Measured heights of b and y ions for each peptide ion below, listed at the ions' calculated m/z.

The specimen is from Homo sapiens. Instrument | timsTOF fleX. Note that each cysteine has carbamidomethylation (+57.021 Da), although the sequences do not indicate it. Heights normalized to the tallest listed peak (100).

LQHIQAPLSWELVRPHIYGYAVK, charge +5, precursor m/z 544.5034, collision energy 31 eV
788.441|85 = b_7
901.525|69 = b_8
909.489|32 = y_15^2
950.509|42 = y_8
966.031|100 = y_16^2
1302.732|60 = y_11

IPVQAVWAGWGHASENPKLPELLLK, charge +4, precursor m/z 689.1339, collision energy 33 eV
852.418|100 = b_16^2
865.493|12 = b_8
922.515|11 = b_9
945.018|32 = y_17^2
953.639|23 = y_8
964.992|25 = b_18^2
980.536|54 = y_18^2
1050.692|47 = y_9
1158.629|76 = y_21^2

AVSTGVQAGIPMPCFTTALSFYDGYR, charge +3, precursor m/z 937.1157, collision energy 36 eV
673.294|2 = y_5
800.859|5 = y_13^2
820.362|3 = y_6
849.385|1 = y_14^2
884.484|5 = b_10
907.394|100 = y_7
914.905|3 = y_15^2
963.432|54 = y_16^2
981.536|5 = b_11
1019.974|10 = y_17^2
1020.479|75 = y_8
1048.484|15 = y_18^2
1084.003|8 = y_19^2
1091.516|7 = y_9
1112.577|7 = b_12
1148.032|7 = y_20^2
1192.563|3 = y_10

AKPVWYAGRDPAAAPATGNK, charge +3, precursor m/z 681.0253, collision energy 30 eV
613.318|15 = y_13^2
823.408|33 = y_16^2
862.449|100 = b_17^2
872.942|73 = y_17^2
897.479|13 = y_10
921.468|58 = y_18^2
1012.506|13 = y_11

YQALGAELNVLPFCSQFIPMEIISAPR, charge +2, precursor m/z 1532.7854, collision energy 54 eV
846.436|52 = b_8
960.479|20 = b_9
1013.545|54 = y_9
1059.547|23 = b_10
1172.631|100 = b_11

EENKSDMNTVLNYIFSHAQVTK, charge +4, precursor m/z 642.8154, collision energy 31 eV
588.262|52 = b_5
917.484|51 = y_8
948.373|30 = b_8
1030.568|100 = y_9
1049.420|59 = b_9

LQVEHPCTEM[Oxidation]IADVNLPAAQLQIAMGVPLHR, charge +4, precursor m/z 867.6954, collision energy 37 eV
820.376|30 = b_14^2
880.482|35 = y_8
915.014|100 = y_17^2
933.940|56 = b_16^2
964.549|28 = y_18^2
993.566|26 = y_9
1022.062|49 = y_19^2
1053.503|46 = b_19^2
1057.581|78 = y_20^2
1094.494|48 = b_9
1121.625|44 = y_10

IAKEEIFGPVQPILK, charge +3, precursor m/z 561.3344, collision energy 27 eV
794.513|100 = y_7
851.535|56 = y_8
888.483|14 = b_8
998.603|79 = y_9
1084.604|29 = b_10

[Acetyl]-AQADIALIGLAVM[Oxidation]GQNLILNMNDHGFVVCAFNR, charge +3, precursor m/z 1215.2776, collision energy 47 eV
612.299|89 = b_6
838.467|22 = b_8
865.435|43 = y_7
895.488|55 = b_9
897.414|76 = y_15^2
953.956|27 = y_16^2
1008.572|40 = b_10
1010.498|57 = y_17^2
1069.525|10 = y_9
1079.609|28 = b_11
1160.060|100 = y_20^2
1233.577|52 = y_21^2
1325.713|37 = b_13

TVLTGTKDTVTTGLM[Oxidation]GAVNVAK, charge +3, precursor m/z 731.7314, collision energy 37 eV
917.494|6 = b_9
918.508|34 = y_9
940.493|34 = y_19^2
975.529|32 = y_10
988.522|38 = b_20^2
997.035|59 = y_20^2
1016.562|100 = b_10
1076.577|13 = y_11
1117.610|8 = b_11
1177.625|6 = y_12
1275.679|35 = b_13

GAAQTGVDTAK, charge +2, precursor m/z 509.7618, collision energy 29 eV
590.314|53 = y_6
700.326|67 = b_8
801.374|100 = b_9
819.421|39 = y_8
872.411|22 = b_10
890.458|65 = y_9

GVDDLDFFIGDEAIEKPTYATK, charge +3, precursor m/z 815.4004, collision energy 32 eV
762.330|52 = b_7
841.935|36 = y_15^2
909.399|9 = b_8
915.470|63 = y_16^2
931.446|32 = b_17^2
937.499|30 = y_8
972.983|100 = y_17^2
1022.483|37 = b_9
1029.525|9 = y_18^2
1079.504|17 = b_10
1087.039|36 = y_19^2
1144.552|49 = y_20^2
1149.544|10 = b_21^2

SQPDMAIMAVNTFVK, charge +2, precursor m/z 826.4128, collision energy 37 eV
559.218|22 = b_5
630.255|87 = b_6
743.339|100 = b_7
874.380|65 = b_8
909.486|77 = y_8
945.417|40 = b_9
1022.570|35 = y_9
1093.607|45 = y_10
1224.648|42 = y_11

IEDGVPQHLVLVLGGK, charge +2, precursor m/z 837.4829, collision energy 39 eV
739.362|64 = b_7
876.421|100 = b_8
935.604|15 = y_9
989.505|69 = b_9
1063.662|16 = y_10
1160.715|64 = y_11